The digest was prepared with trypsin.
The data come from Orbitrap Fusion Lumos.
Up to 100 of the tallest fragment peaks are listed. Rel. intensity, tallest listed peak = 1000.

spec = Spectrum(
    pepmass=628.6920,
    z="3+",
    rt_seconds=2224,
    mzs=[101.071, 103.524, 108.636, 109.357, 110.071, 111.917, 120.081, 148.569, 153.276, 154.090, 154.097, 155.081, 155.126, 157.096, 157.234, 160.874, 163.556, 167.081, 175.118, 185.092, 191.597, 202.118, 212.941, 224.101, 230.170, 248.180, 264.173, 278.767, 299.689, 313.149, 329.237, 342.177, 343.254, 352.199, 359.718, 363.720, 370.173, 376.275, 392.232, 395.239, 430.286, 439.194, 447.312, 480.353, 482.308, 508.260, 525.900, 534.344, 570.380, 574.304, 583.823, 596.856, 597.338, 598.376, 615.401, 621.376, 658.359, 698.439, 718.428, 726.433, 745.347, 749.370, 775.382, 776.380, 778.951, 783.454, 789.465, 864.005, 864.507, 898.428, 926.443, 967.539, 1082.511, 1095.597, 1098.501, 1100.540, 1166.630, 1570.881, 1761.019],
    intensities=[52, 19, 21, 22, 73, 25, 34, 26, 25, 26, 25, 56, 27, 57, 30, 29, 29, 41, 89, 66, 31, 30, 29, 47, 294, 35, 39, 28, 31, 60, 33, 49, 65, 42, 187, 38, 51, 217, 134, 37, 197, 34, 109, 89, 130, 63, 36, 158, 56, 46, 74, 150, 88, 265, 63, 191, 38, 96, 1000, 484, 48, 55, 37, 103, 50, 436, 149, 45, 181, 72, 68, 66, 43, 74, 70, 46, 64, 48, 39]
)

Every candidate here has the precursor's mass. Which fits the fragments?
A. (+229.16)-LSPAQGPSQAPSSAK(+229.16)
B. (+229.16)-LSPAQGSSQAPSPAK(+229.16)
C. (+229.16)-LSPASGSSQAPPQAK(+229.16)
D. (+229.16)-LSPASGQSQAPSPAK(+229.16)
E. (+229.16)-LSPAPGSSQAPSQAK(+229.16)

A fits best.

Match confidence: 0.99
Ions assigned: 101.071 Imm-Q, 155.081 GP internal, 157.096 SP-CO internal, 167.081 SP-H2O internal, 185.092 SP internal, 230.170 cleaved tag, 313.149 PSQ internal, 343.254 b1, 359.718 y5(2+), 370.173 QGPS internal, 376.275 y1, 395.239 y6(2+), 430.286 b2, 447.312 y2, 534.344 y3, 570.380 a4, 598.376 b4, 621.376 y4, 698.439 a5, 718.428 y5, 726.433 b5, 783.454 b6, 789.465 y6, 967.539 b8, 1095.597 b9, 1166.630 b10